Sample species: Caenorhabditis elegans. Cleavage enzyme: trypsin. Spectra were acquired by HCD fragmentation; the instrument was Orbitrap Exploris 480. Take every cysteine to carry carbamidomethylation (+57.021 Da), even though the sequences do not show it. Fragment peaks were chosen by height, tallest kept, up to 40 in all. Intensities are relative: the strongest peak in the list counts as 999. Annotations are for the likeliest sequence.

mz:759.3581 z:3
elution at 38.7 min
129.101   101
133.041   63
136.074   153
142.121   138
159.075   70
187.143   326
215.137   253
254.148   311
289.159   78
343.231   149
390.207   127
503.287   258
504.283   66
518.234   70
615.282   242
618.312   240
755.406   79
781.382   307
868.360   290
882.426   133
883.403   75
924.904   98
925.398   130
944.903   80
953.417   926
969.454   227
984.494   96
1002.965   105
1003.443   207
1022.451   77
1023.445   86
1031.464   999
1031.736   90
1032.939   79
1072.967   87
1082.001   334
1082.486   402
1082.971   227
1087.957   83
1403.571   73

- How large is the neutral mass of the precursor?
  Take the m/z, subtract 1.00728, multiply what remains by 3, and you get 2275.052 Da.

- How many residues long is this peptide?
  The peptide has 21 residues.

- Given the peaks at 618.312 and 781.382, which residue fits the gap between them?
  The residue mass of tyrosine (Y) is 163.063, which matches the gap of 163.070.

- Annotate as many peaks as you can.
  y3 +GGR (289.159), y4 +T (390.207), y5 +L (503.287), y6 +D (618.312), y7 +Y (781.382), y8 +T (882.426), y9 +S (969.454), y15²⁺ (868.360), y16²⁺ +L (924.904), y17²⁺ +G (953.417), y18²⁺ +V (1002.965), y19²⁺ +G (1031.464), y20²⁺ +T (1082.001), b2 +LT (215.137), b10 (984.494), y17-NH3²⁺ (944.903), y19-H2O²⁺ (1022.451), y20-H2O²⁺ (1072.967), b3-H2O (254.148), a2 (187.143), internal TG (159.075), immonium C(cam) (133.041), immonium Y (136.074), y16²⁺ 13C (925.398)

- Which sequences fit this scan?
  LTGVGLGRDDYCSTYDLTGGR, 99%